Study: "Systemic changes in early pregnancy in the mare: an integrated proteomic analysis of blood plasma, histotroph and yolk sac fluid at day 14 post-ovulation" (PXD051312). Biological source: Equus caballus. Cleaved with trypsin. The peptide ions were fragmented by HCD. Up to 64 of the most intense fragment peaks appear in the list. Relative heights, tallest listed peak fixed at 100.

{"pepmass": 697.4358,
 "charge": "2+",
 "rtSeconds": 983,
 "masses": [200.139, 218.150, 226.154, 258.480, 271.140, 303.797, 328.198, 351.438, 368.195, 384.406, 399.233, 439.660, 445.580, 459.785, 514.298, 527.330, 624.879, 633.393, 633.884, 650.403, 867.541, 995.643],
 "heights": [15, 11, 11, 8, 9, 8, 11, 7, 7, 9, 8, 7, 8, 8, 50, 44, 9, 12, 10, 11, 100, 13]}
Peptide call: KAGAAKPKKPAGAAK (99%)
Precursor mass error: +0.4 ppm | Matched intensity: 80% | Backbone bonds with an ion: 7 of 14 | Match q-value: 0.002 | Protein match: H1.4 linker histone, cluster member (H1-4, A0A3Q2GXE1) | Protein positions: 122-136 | Measured neutral mass: 1392.857 Da | Order not shown by the fragments: G3-A4, P7-K9, P10-A13, A14-K15
Explained peaks: b2+ (200.139), y2+ (218.150), internal KP (226.154), internal AGAA (271.140), b4+ (328.198), internal PAGAA (368.195), b5+ (399.233), y6+ (514.298), b6+ (527.330), y14-NH3++ (624.879), y14++ (633.393), y9+ (867.541), y10+ (995.643)